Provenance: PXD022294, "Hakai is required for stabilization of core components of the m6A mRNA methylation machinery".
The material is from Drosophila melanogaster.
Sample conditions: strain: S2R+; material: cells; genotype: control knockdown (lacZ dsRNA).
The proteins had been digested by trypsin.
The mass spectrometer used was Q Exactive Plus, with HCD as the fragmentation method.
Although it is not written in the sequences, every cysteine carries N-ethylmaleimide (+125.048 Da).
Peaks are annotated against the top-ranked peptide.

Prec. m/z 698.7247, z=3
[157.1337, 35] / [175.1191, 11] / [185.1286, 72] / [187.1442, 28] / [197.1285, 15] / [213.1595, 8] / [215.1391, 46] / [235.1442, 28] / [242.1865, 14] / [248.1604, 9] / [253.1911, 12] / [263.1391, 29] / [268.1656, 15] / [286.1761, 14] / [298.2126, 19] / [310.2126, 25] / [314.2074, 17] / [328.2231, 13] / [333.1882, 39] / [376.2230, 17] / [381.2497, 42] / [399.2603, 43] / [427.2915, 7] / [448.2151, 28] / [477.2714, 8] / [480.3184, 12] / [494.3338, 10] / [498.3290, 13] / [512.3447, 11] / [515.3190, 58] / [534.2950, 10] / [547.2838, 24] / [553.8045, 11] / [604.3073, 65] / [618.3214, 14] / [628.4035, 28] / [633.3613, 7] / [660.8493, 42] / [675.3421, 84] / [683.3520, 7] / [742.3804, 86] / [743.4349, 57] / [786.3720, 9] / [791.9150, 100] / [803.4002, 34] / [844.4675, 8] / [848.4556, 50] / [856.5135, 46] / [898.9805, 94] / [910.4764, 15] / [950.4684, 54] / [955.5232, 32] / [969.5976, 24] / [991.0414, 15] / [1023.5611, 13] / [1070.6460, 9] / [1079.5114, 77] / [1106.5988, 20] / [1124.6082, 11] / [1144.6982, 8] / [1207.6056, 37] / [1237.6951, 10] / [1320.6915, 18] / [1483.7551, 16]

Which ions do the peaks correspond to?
{"157.1337": "a2", "175.1191": "y1", "185.1286": "b2", "187.1442": "int(IT-CO)", "197.1285": "int(IT-H2O)", "213.1595": "int(LV)", "215.1391": "int(IT)", "235.1442": "int(VY-CO)", "242.1865": "int(LK)", "263.1391": "int(VY)", "268.1656": "int(AIT-H2O)", "286.1761": "int(AIT)", "298.2126": "b3", "310.2126": "int(ITL-H2O)", "314.2074": "int(TLV)", "328.2231": "int(ITL)", "333.1882": "y3", "376.2230": "int(LVY)", "381.2497": "b4-H2O", "399.2603": "b4", "427.2915": "int(ITLV)", "448.2151": "y4", "477.2714": "int(TLVY)", "494.3338": "b5-H2O", "512.3447": "b5", "534.2950": "int(YLKE)", "547.2838": "y5", "604.3073": "y11 2+", "618.3214": "y6", "660.8493": "y12 2+", "675.3421": "y7", "742.3804": "y13 2+", "786.3720": "y8-NH3", "791.9150": "y14 2+", "803.4002": "y8", "848.4556": "y15 2+", "898.9805": "y16 2+", "950.4684": "y9", "955.5232": "y17 2+", "991.0414": "y18 2+", "1079.5114": "y10", "1144.6982": "b10", "1207.6056": "y11", "1320.6915": "y12", "1483.7551": "y13"}

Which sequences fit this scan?
LAITLVYLKEFQGAVDSAR
Confidence: confident, 99%